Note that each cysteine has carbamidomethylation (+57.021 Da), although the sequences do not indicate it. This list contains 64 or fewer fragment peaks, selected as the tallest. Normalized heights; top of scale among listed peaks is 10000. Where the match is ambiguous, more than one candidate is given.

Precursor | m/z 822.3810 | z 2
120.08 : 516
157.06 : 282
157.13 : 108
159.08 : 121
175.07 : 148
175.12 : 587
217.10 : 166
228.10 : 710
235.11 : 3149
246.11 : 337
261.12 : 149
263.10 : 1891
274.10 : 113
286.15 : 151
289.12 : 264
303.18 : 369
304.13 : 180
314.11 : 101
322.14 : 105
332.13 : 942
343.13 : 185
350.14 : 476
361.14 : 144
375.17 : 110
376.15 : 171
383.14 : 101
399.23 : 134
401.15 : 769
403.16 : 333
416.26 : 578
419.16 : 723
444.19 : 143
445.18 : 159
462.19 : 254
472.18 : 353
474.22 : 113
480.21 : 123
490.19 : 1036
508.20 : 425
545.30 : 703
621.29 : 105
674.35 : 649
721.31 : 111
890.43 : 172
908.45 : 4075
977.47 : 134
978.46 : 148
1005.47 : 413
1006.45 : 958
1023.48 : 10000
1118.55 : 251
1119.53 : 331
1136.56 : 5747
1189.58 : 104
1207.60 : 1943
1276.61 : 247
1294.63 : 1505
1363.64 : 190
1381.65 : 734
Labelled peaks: y8 at 1023.48, y9 at 1136.56, y7 at 908.45, a2 at 235.11, y10 at 1207.60, b2 at 263.10, y11 at 1294.63, b5-H2O at 490.19, y8-NH3 at 1006.45, b3-H2O at 332.13, y12 at 1381.65, b4-H2O at 419.16, int SSA-H2O at 228.10, y4 at 545.30, y5 at 674.35, y1 at 175.12, y3 at 416.26, imm(F) at 120.08, b3 at 350.14, b5 at 508.20, y8-H2O at 1005.47, y2 at 303.18, int SSA at 246.11, y9-NH3 at 1119.53, int SS-H2O at 157.06, y9-H2O at 1118.55, y11-H2O at 1276.61, y12-H2O at 1363.64, y7-H2O at 890.43, y2-NH3 at 286.15, int SS at 175.07, y3-NH3 at 399.23, a5 at 480.21, int SA at 159.08, a3 at 322.14, b6 at 621.29, y10-H2O at 1189.58
Rank 1: DFSSALN(+0.98)SFEELQR (0.99)
Elemental formula: C71H106N18O27 | Precursor mass error: -0.0 ppm | Matched intensity: 90% | Bonds covered: 11 of 13 | Protein: Eukaryotic translation initiation factor 3 subunit C (LOC113503061, A0A7E5WK01) | Position in protein: 69-82 | Species: Trichoplusia ni | Measured neutral mass: 1642.747 Da | Stretches of unproven order: D1-F2, S8-F9

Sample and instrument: Species in the dataset: Spodoptera frugiperda and Trichoplusia ni. Recorded for this sample: strain: High Five; material: cells; extract: tryptic peptides, high pH reversed-phase prefractionated; method: MaxQuant Andromeda peak list, HCD FTMS. Proteins were subjected to digestion with trypsin. Peaks come from MaxQuant's processed lists, in which most multiply charged fragments are given as 1+.